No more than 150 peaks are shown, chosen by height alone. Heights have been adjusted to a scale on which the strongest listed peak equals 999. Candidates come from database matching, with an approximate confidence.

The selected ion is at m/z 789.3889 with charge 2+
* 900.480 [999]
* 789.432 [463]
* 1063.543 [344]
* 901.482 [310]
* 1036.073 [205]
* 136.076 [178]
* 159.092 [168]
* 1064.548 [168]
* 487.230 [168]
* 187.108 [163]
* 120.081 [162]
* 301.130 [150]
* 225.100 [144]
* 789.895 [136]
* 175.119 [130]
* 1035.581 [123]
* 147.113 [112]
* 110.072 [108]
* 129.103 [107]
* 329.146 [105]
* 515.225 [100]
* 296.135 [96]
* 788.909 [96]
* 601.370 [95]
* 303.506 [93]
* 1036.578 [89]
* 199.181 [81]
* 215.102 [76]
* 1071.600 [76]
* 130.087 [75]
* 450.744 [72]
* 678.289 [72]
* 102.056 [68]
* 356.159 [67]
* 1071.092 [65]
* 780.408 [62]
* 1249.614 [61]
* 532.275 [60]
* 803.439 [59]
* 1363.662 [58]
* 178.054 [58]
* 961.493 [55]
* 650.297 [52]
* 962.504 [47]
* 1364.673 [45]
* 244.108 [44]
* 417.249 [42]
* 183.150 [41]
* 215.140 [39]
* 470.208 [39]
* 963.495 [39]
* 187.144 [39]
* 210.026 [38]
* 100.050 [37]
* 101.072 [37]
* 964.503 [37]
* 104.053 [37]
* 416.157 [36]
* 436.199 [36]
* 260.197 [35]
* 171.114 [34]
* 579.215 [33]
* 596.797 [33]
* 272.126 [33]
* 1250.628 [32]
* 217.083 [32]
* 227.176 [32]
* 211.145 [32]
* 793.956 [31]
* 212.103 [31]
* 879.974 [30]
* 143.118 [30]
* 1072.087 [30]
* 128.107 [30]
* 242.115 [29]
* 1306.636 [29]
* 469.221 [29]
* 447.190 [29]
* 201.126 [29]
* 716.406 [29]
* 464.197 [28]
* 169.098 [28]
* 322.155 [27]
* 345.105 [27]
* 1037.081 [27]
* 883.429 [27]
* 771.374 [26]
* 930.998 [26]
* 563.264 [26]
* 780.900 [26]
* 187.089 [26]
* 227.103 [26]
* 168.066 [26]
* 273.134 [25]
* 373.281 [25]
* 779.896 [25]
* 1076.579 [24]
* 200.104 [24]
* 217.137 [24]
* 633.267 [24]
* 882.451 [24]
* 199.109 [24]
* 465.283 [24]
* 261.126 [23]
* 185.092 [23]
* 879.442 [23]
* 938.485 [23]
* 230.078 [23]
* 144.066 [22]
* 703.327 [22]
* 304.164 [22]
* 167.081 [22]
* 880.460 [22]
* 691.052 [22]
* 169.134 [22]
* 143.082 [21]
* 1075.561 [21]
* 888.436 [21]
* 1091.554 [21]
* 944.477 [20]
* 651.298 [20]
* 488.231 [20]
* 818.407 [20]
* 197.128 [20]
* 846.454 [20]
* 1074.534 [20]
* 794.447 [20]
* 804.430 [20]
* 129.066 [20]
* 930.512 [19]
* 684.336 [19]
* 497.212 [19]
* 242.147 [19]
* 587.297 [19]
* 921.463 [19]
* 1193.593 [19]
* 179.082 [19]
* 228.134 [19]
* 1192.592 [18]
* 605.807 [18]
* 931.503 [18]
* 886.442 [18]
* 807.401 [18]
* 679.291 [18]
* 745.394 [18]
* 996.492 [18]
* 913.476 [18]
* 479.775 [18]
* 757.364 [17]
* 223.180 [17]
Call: DVGGWYPSDAILER (prob. 99%)
PTMs: none
Chemical formula: C71H104N18O23
Calculated mass: 1576.7522 Da
Mass error: +7.0 ppm
Cleavages seen: 11 of 13
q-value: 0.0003
Annotated peaks: y1 175.119, y2 304.164, y3 417.249, y5 601.370, y6 716.406, y7 803.439, y8 900.480, y8(2+) 450.744, y9 1063.543, y9(2+) 532.275, y10 1249.614, y11 1306.636, y12 1363.662, b2 215.102, b3 272.126, b4 329.146, b5 515.225, b6 678.289, y8-H2O 882.451, b5-H2O 497.212, a2 187.108, a5 487.230, a6 650.297, PS-H2O internal 167.081, PS internal 185.092, IL-CO internal 199.181, IL internal 227.176, GW internal 244.108, GGW internal 301.130, GGWY internal 464.197, imm(E) 102.056, imm(Y) 136.076, imm(W) 159.092, a5+i 488.231, a6+i 651.298, b6+i 679.291, y8+i 901.482, y9+i 1064.548, y10+i 1250.628, y12+i 1364.673

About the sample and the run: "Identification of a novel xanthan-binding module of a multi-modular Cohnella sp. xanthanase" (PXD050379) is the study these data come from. The specimen is from Cohnella sp. Conditions of this sample: strain: 56 VKM B-36720; genome: JAZDQE000000000; material: culture supernatant (secretome); extract: in-gel tryptic digest. The sample was digested using trypsin. The spectra come from Q Exactive HF, and fragmentation was by HCD.